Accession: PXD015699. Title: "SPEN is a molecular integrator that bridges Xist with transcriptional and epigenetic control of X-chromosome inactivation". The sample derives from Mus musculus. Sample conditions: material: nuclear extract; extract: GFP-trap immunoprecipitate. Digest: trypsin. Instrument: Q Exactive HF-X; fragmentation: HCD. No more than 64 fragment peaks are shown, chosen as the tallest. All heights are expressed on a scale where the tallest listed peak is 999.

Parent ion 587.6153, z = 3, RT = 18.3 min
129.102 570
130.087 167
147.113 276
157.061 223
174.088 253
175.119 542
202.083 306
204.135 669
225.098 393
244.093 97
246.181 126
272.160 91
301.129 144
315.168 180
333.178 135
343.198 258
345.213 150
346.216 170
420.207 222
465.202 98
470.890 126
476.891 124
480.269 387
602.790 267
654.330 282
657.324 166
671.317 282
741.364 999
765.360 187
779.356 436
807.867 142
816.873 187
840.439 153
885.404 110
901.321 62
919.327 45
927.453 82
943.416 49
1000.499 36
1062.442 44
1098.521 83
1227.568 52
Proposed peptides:
1) RTEDRFAPGSSHSEGK | 90%
PTMs: none
Formula: C72H113N25O27
Precursor mass error: +0.2 ppm
Backbone bonds with an ion: 6 of 15
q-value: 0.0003
Observed mass: 1759.824 Da
Fragment assignments: [(204.135, "y2+"), (129.102, "y1-H2O+"), (779.356, "b14++"), (671.317, "b12++"), (147.113, "y1+"), (602.790, "b11++"), (420.207, "y4+"), (315.168, "y3-H2O+"), (130.087, "y1-NH3+"), (807.867, "b15++"), (333.178, "y3+"), (885.404, "y9+")]
Another precursor seems to contribute: NSSDQEGNSVSSSPAHR [z=3] - y1+ 175.119, b2+ 202.083, y4+ 480.269, y6+ 654.330, y7+ 741.364, y12+ 1227.568